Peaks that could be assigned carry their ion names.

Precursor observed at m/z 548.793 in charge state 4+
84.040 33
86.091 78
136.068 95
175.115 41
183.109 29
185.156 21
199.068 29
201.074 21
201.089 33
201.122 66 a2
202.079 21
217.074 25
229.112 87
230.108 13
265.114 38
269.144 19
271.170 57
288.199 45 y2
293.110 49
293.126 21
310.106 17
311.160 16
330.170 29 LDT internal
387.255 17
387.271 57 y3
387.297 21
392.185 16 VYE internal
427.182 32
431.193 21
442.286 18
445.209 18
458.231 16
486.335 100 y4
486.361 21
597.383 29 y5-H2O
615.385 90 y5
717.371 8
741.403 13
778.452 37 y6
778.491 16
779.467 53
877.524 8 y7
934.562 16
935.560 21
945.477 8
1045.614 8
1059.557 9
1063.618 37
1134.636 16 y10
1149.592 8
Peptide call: LDLDTASTQLAEGVYEVVLR (90%)
Calculated mass: 2191.1372 Da | Matched intensity: 31% | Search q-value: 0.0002 | Order taken from the database: L1-L10, A11-G13, L19-R20

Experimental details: The sample analysed here came from Klebsiella pneumoniae. Sample conditions: extract: phosphopeptide enrichment. Digestion: trypsin. Instrument: TripleTOF 5600.